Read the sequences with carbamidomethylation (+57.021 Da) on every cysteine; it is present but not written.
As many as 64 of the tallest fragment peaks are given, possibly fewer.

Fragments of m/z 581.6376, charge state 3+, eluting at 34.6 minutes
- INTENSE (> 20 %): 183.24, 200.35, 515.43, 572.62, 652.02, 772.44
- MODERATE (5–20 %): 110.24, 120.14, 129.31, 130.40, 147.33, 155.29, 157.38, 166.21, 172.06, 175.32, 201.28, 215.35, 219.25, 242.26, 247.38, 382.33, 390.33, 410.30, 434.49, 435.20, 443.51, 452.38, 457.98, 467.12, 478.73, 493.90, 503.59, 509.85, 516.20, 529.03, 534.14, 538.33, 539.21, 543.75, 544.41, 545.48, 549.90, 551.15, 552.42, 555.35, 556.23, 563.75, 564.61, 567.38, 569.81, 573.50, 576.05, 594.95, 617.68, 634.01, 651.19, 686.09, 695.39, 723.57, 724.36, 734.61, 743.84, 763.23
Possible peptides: {"AQPGSPQ[Deamidated]ALGGPHGPATAK": "low", "AQPGSPQALGGPHGPATAK via the M+1 peak": "very low"}
Deamidation and a 13C precursor both add about 1 Da.
Peak identities for the leading candidate: imm(H) 110.24, y1-18 129.31, y1 147.33, b2-17 183.24, b2 or y2-18 200.35, y4 390.33, y14^3+ 435.20, y11^2+ 503.59, y17^3+ 515.43, b6 538.33, y6 544.41, p-18^3+ 576.05, y14^2+ 652.02, y15^2+ 695.39, y16^2+ 724.36, y17^2+ 772.44

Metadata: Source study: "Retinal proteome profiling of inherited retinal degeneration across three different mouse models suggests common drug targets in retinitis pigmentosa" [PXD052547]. Sample organism: Mus musculus. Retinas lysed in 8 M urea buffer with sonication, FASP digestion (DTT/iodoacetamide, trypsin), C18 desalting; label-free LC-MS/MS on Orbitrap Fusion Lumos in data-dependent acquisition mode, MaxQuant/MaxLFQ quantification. Conditions of this sample: material: retina; genotype: RhoP23H/WT heterozygous; health: retinitis pigmentosa model (autosomal dominant). Proteolytic enzyme: trypsin. MS2 spectra: HCD, acquired on Orbitrap Fusion Lumos. Expect fragment mass errors of up to 0.5 m/z.